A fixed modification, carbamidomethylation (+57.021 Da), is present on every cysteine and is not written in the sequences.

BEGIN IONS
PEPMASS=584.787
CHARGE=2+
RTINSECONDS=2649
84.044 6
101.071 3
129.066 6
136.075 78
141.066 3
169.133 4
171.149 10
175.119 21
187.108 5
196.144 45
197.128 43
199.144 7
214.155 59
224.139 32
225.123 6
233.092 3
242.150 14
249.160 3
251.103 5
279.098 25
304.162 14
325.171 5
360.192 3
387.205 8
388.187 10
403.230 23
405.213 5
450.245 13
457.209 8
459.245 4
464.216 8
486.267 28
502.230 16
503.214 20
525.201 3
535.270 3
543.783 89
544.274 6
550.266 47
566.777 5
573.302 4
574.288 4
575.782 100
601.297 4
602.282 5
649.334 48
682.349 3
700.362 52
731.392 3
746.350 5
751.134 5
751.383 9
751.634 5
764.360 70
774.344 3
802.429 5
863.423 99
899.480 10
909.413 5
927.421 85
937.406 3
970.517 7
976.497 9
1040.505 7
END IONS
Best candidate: QLYDVM[Oxidation]VER
Confidence: 99%
Modified residues: oxidation on M6
Formula: C50H81N13O17S
Bonds covered: 8 of 8
Protein match: DUF3119 family protein (KIW84_041343, A0A9D4X9G4)
Neutral mass: 1167.559 Da
Annotation: 84.044 is immonium E-H2O; 101.071 is a1; 136.075 is immonium Y; 175.119 is y1; 214.155 is a2; 224.139 is b2-H2O; 225.123 is b2-NH3; 242.150 is b2; 251.103 is int(YD-CO); 279.098 is int(YD); 304.162 is y2; 325.171 is y5++; 387.205 is b3-H2O; 388.187 is b3-NH3; 403.230 is y3; 405.213 is b3; 464.216 is y7++; 486.267 is y4-CH4SO; 502.230 is b4-H2O; 503.214 is b4-NH3; 525.201 is int(YDVM[Oxidation]); 550.266 is y4; 575.782 is parent-H2O++; 601.297 is b5-H2O; 602.282 is b5-NH3; 649.334 is y5; 700.362 is y6-CH4SO; 746.350 is y6-H2O; 764.360 is y6; 863.423 is y7-CH4SO; 909.413 is y7-H2O; 927.421 is y7; 1040.505 is y8

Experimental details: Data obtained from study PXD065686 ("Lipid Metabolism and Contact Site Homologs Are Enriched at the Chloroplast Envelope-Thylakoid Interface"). Material from Lathyrus oleraceus was analysed. Recorded for this sample: material: chloroplast membrane fraction; extract: sucrose gradient membrane fraction, in-gel tryptic digest. The protease here was trypsin. Instrument for these spectra: Orbitrap Eclipse.